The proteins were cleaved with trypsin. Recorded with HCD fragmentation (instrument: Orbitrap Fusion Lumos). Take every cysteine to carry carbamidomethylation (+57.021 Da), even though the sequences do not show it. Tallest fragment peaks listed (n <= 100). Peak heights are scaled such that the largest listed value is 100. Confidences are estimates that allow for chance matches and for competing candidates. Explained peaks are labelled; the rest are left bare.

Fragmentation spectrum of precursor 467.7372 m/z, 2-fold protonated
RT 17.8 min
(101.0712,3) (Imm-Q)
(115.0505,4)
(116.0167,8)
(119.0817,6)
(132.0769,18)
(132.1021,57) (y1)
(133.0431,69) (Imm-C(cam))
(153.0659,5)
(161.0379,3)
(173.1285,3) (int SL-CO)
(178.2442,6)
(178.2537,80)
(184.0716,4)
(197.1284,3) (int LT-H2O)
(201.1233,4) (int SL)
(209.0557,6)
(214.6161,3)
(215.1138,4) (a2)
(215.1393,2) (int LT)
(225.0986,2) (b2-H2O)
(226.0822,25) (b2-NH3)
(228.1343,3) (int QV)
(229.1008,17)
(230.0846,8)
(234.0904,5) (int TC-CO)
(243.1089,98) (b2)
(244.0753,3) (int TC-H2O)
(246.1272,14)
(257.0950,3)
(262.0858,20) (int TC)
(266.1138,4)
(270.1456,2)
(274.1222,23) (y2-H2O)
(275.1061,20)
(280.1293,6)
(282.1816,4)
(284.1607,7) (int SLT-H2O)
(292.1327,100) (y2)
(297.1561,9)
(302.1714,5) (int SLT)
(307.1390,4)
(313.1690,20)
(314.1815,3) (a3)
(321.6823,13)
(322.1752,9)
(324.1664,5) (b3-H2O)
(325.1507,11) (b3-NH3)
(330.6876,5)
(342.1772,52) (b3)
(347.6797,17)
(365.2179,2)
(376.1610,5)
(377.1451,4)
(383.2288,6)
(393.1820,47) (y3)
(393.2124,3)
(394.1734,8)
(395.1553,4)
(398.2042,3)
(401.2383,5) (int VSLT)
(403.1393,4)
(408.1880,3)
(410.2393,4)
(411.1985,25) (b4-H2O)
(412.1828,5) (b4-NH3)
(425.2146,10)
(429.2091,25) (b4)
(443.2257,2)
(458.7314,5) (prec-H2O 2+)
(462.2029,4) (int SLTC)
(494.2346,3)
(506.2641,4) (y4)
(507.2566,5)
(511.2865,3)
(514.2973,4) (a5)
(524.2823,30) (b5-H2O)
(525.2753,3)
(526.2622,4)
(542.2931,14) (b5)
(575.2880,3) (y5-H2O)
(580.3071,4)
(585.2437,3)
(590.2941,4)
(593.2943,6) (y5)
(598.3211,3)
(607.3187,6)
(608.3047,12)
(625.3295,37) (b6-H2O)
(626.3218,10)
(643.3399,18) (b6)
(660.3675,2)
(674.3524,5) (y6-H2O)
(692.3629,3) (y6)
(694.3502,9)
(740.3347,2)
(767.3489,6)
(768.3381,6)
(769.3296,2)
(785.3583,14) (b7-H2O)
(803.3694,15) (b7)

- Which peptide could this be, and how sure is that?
  NQVSLTCL (very high, 99%)

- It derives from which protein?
  Immunoglobulin gamma-1 heavy chain (P0DOX5), residues 363 to 370 (not unique: other genes encoding it, 4).

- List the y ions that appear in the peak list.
  y1, y2, y3, y4, y5 and y6.